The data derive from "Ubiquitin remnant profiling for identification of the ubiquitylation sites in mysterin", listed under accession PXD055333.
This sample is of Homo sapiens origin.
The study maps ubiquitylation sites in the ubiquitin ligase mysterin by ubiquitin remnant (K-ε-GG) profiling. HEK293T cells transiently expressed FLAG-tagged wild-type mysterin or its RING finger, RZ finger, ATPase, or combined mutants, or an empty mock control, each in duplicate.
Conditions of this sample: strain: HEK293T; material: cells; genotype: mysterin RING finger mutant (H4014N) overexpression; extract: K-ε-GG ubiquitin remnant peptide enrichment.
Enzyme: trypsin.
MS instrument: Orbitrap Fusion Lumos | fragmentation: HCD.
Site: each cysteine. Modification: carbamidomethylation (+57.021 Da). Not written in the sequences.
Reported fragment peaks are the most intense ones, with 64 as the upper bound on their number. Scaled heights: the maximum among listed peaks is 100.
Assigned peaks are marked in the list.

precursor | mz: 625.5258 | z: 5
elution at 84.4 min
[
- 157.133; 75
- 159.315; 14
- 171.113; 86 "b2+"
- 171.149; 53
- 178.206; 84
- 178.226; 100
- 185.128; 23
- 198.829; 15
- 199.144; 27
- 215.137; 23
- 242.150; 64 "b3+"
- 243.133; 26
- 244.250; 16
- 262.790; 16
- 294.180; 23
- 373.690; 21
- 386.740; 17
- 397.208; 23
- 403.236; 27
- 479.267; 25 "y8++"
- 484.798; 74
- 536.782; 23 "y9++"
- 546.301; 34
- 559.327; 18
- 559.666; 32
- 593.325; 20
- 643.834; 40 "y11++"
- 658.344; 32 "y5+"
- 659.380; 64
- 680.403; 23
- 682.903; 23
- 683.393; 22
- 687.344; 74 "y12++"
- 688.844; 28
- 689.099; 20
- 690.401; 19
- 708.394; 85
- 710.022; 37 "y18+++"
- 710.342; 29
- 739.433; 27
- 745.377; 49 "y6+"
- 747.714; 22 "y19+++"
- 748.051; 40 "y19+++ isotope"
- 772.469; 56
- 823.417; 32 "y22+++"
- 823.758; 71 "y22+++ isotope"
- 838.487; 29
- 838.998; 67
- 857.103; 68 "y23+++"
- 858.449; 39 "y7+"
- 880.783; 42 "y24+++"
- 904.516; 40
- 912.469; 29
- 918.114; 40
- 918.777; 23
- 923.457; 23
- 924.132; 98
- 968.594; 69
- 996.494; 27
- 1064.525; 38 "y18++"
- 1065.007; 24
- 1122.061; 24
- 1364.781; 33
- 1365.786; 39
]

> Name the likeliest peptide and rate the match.
- VAAIEATGAVIHFGNGK[GG]SVDDVLSHFAQR, 0.99

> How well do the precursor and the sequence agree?
We calculate m/z 625.5252, so the error is +0.9 ppm.